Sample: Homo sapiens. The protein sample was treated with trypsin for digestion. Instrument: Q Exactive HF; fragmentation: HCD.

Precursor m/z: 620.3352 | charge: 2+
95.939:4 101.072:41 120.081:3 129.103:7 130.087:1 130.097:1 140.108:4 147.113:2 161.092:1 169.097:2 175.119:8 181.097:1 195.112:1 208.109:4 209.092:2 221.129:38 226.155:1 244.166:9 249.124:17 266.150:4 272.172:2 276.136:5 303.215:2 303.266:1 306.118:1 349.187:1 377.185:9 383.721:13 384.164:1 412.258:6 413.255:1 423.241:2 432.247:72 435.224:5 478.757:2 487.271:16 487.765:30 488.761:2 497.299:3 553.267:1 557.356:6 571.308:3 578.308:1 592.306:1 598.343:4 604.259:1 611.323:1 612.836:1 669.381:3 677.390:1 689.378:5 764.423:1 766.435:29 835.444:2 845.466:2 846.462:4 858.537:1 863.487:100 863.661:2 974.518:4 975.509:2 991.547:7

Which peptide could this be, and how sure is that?
TFQPPATGHKR - 99%

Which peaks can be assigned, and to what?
{"101.072": "Imm-Q", "120.081": "Imm-F", "169.097": "PA internal", "175.119": "y1", "195.112": "PP internal", "221.129": "a2", "249.124": "b2", "266.150": "PPA internal", "276.136": "FQ internal", "303.215": "y2", "349.187": "a3", "377.185": "b3", "383.721": "y7 2+", "432.247": "y8 2+", "487.271": "y9-H2O 2+", "487.765": "y9-NH3 2+", "497.299": "y4", "598.343": "y5", "669.381": "y6", "766.435": "y7", "846.462": "y8-NH3", "863.487": "y8", "974.518": "y9-NH3", "991.547": "y9"}

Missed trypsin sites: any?
Number missed: 1, directly after K10.

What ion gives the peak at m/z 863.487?
The peak at m/z 863.487 belongs to y8, i.e. the last 8 residues (PPATGHKR), charge 1+.